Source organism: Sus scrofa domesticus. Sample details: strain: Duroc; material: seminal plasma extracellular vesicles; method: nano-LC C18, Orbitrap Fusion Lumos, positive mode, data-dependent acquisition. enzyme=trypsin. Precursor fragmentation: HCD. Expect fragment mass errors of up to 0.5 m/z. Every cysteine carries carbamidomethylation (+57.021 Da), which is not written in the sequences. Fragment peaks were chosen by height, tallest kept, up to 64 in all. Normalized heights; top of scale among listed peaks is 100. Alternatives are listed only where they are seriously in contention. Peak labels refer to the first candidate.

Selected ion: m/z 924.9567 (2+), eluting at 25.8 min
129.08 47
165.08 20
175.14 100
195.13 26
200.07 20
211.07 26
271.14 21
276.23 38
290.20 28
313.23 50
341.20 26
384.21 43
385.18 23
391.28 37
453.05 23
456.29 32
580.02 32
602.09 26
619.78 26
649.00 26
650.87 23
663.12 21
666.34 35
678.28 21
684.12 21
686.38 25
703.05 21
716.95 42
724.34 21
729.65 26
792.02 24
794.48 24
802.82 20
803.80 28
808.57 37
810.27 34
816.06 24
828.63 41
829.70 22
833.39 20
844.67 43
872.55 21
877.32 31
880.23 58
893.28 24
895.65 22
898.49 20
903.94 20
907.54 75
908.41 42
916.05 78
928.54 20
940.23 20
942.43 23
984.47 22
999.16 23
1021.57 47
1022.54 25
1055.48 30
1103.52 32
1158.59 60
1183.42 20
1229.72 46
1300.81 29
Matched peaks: [(175.14, "y_1"), (276.23, "b_2"), (290.20, "y_2"), (391.28, "b_3"), (580.02, "y_9 2+"), (650.87, "y_11 2+"), (666.34, "y_5"), (686.38, "y_12 2+"), (794.48, "y_6"), (907.54, "y_7"), (908.41, "y_7 isotope"), (916.05, "prec-H2O 2+"), (942.43, "b_9"), (1021.57, "y_8"), (1022.54, "y_8 isotope"), (1055.48, "b_10"), (1158.59, "y_9"), (1229.72, "y_10"), (1300.81, "y_11")]
Ranked matches:
- FQDSAAAHNLKTQFDR - 99%
Calculated mass: 1847.8915 Da; Mass error: +4.0 ppm; Share of listed intensity explained: 39%; Cleavages seen: 12 of 15; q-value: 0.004; From protein: Mucin 1 (Muc1, A0A8B6PI35); Precursor neutral mass: 1847.899 Da; Termini: one end was not made by the enzyme